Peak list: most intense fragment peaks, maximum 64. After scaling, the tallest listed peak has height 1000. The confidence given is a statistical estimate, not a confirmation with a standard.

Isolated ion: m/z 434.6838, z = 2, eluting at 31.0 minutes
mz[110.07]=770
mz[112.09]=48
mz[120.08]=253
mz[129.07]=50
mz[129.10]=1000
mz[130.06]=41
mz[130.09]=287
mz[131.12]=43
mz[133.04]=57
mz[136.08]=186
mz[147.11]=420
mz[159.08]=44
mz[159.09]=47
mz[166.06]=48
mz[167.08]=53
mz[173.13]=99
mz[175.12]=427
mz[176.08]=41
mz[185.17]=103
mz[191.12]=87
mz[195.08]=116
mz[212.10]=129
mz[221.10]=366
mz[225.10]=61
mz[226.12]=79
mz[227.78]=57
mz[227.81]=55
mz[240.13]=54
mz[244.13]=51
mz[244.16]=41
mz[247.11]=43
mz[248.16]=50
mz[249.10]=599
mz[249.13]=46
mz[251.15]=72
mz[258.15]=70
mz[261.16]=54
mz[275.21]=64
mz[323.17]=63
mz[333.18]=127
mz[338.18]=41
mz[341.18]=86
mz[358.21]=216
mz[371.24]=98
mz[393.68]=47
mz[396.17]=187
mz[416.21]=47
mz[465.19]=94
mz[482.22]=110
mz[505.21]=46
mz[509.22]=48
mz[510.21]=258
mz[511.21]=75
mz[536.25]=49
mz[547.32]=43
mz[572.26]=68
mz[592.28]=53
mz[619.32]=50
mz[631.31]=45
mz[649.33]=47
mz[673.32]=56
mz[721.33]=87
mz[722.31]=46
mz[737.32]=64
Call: EM(ox)C(cam)VGEK [90%]
Modifications: oxidation on M2 and carbamidomethylation on C3
Molecular formula: C33H57N9O14S2
Theoretical neutral mass: 867.3466 Da
Cleavages seen: 3 of 6
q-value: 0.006
Protein match: Peptidyl-prolyl cis-trans isomerase FKBP9 (Fkbp9, Q9Z247)
Residues: 435-441
Species: Mus musculus
Precursor neutral mass: 867.353 Da
Order not shown by the fragments: E1-M2, C3-V4, G5-E6
Annotated peaks:
mz,ion
129.10,y1-H2O
147.11,y1
130.09,y1-NH3
333.18,y3
258.15,y2-H2O
133.04,Imm-C(cam)
592.28,y5

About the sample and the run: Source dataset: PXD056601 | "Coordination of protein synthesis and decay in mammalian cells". The biological material was derived from Mus musculus. Digestion enzyme: trypsin. For these measurements the instrument was Orbitrap Exploris 480 and fragmentation was done by HCD.